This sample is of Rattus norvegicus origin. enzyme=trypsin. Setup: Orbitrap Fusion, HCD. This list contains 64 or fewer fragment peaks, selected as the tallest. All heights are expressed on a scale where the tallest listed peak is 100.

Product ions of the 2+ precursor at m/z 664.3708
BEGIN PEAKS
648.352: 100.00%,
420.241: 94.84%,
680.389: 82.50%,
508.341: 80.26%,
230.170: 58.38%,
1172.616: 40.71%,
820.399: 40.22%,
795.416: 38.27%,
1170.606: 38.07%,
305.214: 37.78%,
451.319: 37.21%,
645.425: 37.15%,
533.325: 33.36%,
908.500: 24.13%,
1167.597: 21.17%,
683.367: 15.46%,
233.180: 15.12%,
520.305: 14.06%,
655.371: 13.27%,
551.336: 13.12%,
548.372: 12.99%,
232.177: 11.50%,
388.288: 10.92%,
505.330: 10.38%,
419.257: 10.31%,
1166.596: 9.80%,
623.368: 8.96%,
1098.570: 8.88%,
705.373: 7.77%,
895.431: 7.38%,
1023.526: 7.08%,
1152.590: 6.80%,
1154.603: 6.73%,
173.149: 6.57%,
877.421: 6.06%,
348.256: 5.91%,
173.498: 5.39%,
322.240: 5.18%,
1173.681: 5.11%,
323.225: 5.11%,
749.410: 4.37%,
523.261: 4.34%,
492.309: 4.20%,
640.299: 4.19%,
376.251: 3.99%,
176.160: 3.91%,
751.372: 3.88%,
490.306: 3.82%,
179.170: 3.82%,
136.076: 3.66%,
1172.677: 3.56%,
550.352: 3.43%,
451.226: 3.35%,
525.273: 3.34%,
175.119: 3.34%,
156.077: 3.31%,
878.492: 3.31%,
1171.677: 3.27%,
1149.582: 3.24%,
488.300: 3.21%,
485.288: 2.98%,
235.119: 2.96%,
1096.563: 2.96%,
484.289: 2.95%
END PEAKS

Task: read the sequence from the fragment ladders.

Given a precursor m/z of 664.3708 and a charge of 2+, the neutral mass equals 1326.727 Da.

Beginning at water plus a proton (19.018), read the y ions from the C-terminus:
y1 451.319: +432.301 = K(+304.21)
y2 508.341: +57.022 = G
y3 623.368: +115.027 = D
y4 680.389: +57.021 = G
y5 795.416: +115.027 = D
The last y ion falls 532.32 short of MH+, which corresponds to perhaps D + L/I, or E + V, or M + P, after taking off the terminal +304.21 (order unknown)

In the b series, reading runs from the N-terminus and begins at a proton (1.007):
b2 533.325: +532.318 = perhaps D + L/I, or E + V, or M + P, after taking off the terminal +304.21 (order unknown)
b3 648.352: +115.027 = D
b4 705.373: +57.021 = G
b5 820.399: +115.026 = D
b6 877.421: +57.022 = G
Mass difference, last b ion to MH+ minus H2O: 432.30 = K(+304.21)

Reading, N- to C-terminus: <532.318>DGDGK(tmtpro) (unresolved stretches are given as masses).

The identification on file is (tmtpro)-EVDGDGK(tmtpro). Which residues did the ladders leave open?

532.318 = (tmtpro)-EV (calculated 532.318)
Whole peptide: calculated 1326.728 Da, measured 1326.727.

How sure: 90%
Identified fragments:
whole tag 305.214
y1 451.319
a2 505.330
y2 508.341
b2 533.325
y3 623.368
b3 648.352
p-H2O++ 655.371
y4 680.389
b4 705.373
y5 795.416
b5 820.399
b6 877.421